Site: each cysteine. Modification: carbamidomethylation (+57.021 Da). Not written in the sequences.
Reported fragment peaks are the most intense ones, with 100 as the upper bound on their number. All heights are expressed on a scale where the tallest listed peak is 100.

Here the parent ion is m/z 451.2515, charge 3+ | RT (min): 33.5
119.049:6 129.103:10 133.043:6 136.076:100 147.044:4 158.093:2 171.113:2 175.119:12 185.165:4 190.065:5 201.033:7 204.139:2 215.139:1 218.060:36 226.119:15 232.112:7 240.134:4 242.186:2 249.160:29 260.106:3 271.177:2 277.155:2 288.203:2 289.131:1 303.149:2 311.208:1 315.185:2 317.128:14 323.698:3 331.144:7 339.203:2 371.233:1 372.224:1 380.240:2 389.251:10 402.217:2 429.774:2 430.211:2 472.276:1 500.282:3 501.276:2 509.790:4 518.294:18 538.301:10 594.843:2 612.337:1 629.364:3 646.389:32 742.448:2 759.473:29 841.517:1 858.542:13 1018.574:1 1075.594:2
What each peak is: imm Y = 136.076 | internal GC = 218.060 | y5+ = 646.389 | a2+ = 249.160 | y6+ = 759.473 | y4+ = 518.294 | internal GCV = 317.128 | y7+ = 858.542 | y1+ = 175.119 | y3+ = 389.251 | y9++ = 538.301 | internal CV-CO = 232.112 | internal IGC = 331.144 | imm C(cam) = 133.043 | internal GC-CO = 190.065 | y8++ = 509.790 | y5++ = 323.698 | internal CV = 260.106 | y5-NH3+ = 629.364 | y4-H2O+ = 500.282 | y9+ = 1075.594 | y2+ = 288.203 | y6++ = 380.240 | internal IK = 242.186 | y6-NH3+ = 742.448 | y7++ = 429.774 | y1-NH3+ = 158.093 | y2-NH3+ = 271.177 | y10++ = 594.843 | y5-NH3++ = 315.185 | b2+ = 277.155 | internal IGCV = 430.211 | internal IG = 171.113 | y8+ = 1018.574 | internal IKET = 472.276 | y3-NH3+ = 372.224 | internal TL = 215.139 | y7-NH3+ = 841.517
Sequence: YIGCVIKETLR
Chance of being right: 99%
Close rivals: nothing close
Modifications: only the fixed ones | Monoisotopic mass: 1350.7330 Da | Error: -0.2 ppm | Bond coverage: 10 of 10 | Neutral mass: 1350.733 Da | Order not shown by the fragments: none

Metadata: Sample details: run type: standard. MS2 fragmentation method: HCD. Sample: chemically synthesised peptides.